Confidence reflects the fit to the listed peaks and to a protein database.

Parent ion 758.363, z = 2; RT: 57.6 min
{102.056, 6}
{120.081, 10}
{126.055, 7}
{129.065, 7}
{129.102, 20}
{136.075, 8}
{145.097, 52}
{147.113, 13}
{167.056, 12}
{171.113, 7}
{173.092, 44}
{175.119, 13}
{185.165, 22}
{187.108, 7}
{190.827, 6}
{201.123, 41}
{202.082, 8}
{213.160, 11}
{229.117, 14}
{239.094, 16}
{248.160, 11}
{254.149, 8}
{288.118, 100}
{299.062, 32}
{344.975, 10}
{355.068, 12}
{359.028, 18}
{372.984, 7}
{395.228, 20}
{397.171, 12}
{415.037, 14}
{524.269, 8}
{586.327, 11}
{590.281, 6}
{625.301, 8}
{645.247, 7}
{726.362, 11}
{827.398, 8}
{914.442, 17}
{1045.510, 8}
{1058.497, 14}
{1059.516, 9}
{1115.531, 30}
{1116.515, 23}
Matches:
1. TADLGGSSTTTEFTK: confident
Modified residues: none
Chemical formula: C63H102N16O27
Intensity explained: 59%
Bond coverage: 10 of 14
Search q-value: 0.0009
Observed mass: 1514.711 Da
Residues the ladder does not order: T1-A2, G6-S7, S8-T9
Peak assignments:
{102.056, 6} imm(E)
{120.081, 10} imm(F)
{126.055, 7} ?
{129.065, 7} ?
{129.102, 20} y1-H2O
{136.075, 8} ?
{145.097, 52} a2
{147.113, 13} y1
{167.056, 12} ?
{171.113, 7} int(LG)
{173.092, 44} b2
{175.119, 13} ?
{185.165, 22} ?
{187.108, 7} ?
{190.827, 6} ?
{201.123, 41} int(DL-CO)
{202.082, 8} int(GGS)
{213.160, 11} ?
{229.117, 14} int(DL)
{239.094, 16} ?
{248.160, 11} y2
{254.149, 8} ?
{288.118, 100} b3
{299.062, 32} ?
{344.975, 10} ?
{355.068, 12} ?
{359.028, 18} ?
{372.984, 7} ?
{395.228, 20} y3
{397.171, 12} ?
{415.037, 14} ?
{524.269, 8} y4
{586.327, 11} ?
{590.281, 6} ?
{625.301, 8} ?
{645.247, 7} ?
{726.362, 11} y6
{827.398, 8} ?
{914.442, 17} y8
{1045.510, 8} ?
{1058.497, 14} y10
{1059.516, 9} ?
{1115.531, 30} y11
{1116.515, 23} ?

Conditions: Species sampled: Arabidopsis thaliana. Immunoprecipitation-mass spectrometry was used to identify proteins interacting with the receptor-like kinase FERONIA in Arabidopsis, using FER-GFP transgenic plants. A control pull-down was compared with FER-GFP pull-downs at 0 h and 6 h. Enzymatic digestion was performed using trypsin. Tandem mass spectra were obtained on Q Exactive Plus by means of HCD fragmentation.